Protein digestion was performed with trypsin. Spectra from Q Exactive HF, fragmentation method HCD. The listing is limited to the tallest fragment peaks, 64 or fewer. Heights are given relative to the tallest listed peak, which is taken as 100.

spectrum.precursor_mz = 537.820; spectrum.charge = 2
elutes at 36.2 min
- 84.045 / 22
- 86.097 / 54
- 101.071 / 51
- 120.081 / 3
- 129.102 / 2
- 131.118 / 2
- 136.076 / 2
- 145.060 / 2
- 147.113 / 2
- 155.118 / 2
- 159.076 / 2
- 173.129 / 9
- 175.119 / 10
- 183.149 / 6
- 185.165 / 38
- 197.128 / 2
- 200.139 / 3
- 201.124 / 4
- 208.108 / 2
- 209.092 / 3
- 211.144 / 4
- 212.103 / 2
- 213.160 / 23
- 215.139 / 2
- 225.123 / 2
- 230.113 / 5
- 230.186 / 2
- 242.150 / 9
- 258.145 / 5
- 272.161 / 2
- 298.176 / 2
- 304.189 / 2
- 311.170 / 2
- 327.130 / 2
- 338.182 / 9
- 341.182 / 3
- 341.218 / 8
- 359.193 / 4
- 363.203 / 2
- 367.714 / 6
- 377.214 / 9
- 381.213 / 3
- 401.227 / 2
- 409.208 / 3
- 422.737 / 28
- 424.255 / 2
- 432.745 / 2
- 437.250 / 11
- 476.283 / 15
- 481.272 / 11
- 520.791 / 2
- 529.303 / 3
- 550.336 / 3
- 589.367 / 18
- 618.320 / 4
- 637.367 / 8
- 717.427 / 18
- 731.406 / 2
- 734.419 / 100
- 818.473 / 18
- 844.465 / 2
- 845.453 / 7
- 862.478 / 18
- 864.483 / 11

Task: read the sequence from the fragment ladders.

The precursor ion (m/z 537.820, charge 2+) has a neutral mass of 1073.625 Da.

y ladder, read from the C-terminal end, beginning with water plus a proton (19.018):
y1 175.119: +156.101 = R
y2 338.182: +163.063 = Y
y3 437.250: +99.068 = V
y4 550.336: +113.086 = L/I
y5 637.367: +87.031 = S
y6 734.419: +97.052 = P
y7 862.478: +128.059 = Q
Step from the final y ion to the whole peptide (MH+): 212.15 = possibly L/I + V (order not shown)

The b series is read from the N-terminus and starts from a proton (1.007):
b2 213.160: +212.153 = possibly L/I + V (order not shown)
b3 341.218: +128.058 = Q

From these steps alone: (212.153 Da)QPSLVYR. L stands for leucine or isoleucine, which have the same mass.

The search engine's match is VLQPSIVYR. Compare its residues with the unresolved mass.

The gap of 212.153 is VL, calculated 212.152.
Whole peptide: calculated 1073.623 Da, measured 1073.625.

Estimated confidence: confident
Peak labels:
* 734.42 = y6
* 86.10 = immonium L/I
* 101.07 = immonium Q
* 185.17 = a2
* 422.74 = y7-H2O²⁺
* 213.16 = b2
* 84.05 = immonium Q-NH3
* 862.48 = y7
* 437.25 = y3
* 175.12 = y1
* 173.13 = internal SI-CO
* 338.18 = y2
* 242.15 = internal LQ
* 637.37 = y5
* 341.22 = b3
* 845.45 = y7-NH3
* 367.71 = y6²⁺
* 201.12 = internal SI
* 550.34 = y4
* 529.30 = prec-NH3²⁺
* 844.47 = y7-H2O
* 298.18 = internal PSI
* 136.08 = immonium Y